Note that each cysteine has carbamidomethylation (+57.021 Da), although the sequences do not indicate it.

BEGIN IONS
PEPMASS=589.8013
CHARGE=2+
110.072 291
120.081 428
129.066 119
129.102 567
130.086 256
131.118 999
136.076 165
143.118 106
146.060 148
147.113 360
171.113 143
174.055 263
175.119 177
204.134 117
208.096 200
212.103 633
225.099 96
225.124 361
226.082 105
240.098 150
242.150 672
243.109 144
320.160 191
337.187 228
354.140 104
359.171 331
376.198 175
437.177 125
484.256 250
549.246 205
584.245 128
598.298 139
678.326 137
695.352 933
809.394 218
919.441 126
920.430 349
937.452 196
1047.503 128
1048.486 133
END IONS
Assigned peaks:
- y1, 147.113
- y2, 337.187
- y4, 598.298
- y6, 809.394
- y7, 937.452
- b2, 242.150
- b4, 484.256
- b6, 695.352
- y1-H2O, 129.102
- y1-NH3, 130.086
- y2-NH3, 320.160
- y7-NH3, 920.430
- y8-NH3, 1048.486
- b2-NH3, 225.124
- b6-NH3, 678.326
- NP internal, 212.103
- QN internal, 243.109
- PNF internal, 359.171
- PNFW(kyn) internal, 549.246
- immonium F, 120.081
Matches:
* LQQNPNFW(kyn)K (90%)
PTMs: oxidation to kynurenine on W8; Calculated mass: 1177.5880 Da; Mass error: +0.0 ppm; Explained intensity: 64%; Backbone bonds with an ion: 7 of 8; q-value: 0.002; Observed mass: 1177.588 Da; Order taken from the database: L1-Q2

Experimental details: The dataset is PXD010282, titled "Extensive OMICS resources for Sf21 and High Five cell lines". Organisms in this study: Spodoptera frugiperda and Trichoplusia ni. The sample: strain: Sf21; material: cells; extract: tryptic peptides, high pH reversed-phase prefractionated; method: MaxQuant Andromeda peak list, HCD FTMS. The proteins underwent trypsin digestion. Where isotope peaks gave a fragment's charge, it was converted to its singly charged m/z.